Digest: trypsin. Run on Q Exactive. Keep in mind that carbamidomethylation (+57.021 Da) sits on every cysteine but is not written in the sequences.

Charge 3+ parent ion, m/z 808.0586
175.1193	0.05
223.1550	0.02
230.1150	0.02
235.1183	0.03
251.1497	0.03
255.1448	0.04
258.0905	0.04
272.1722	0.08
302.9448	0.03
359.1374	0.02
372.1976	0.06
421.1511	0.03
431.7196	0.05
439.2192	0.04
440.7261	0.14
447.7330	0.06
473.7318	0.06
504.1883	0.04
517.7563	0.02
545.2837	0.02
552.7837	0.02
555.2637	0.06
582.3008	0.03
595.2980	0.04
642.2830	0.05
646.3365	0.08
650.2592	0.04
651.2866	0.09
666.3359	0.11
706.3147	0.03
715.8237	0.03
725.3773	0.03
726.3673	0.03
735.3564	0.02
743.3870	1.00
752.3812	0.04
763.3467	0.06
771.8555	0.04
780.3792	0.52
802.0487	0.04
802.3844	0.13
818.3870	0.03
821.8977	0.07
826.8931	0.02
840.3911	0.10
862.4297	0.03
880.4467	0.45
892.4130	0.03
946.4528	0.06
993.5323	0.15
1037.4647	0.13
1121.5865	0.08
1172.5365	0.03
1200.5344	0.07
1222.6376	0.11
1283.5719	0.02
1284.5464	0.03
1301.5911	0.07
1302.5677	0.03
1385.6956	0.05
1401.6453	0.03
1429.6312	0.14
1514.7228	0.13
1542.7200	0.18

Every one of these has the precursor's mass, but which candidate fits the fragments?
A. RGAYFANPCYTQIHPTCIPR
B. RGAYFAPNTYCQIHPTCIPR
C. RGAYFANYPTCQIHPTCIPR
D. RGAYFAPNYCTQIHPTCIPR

A, sequence RGAYFANPCYTQIHPTCIPR.

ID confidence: 0.99
Fragment annotation:
ion	m/z
y1	175.1193
y2	272.1722
y4	545.2837
y5	646.3365
y6	743.3870
y6^2	372.1976
y7	880.4467
y7^2	440.7261
y8	993.5323
y9	1121.5865
y10	1222.6376
y11	1385.6956
y13^2	821.8977
b5	595.2980
b6	666.3359
b7	780.3792
b8^2	439.2192
b9	1037.4647
b10	1200.5344
b11^2	651.2866
b12	1429.6312
b13	1542.7200
b13^2	771.8555
b14^2	840.3911
y2-NH3	255.1448
y6-H2O	725.3773
y6-NH3	726.3673
y7-H2O	862.4297
y7-H2O^2	431.7196
y9-NH3^2	552.7837
b7-NH3	763.3467
b11-H2O	1283.5719
b11-NH3	1284.5464
b11-H2O^2	642.2830
b12-H2O^2	706.3147
a7	752.3812
a10	1172.5365
a12	1401.6453
a13	1514.7228
parent-H2O^3	802.0487
parent-NH3^3	802.3844
int. IH-CO	223.1550
int. TQ	230.1150
int. HP	235.1183
int. IH	251.1497
int. PC	258.0905
int. PTC	359.1374
int. PCY	421.1511
int. PCYTQ	650.2592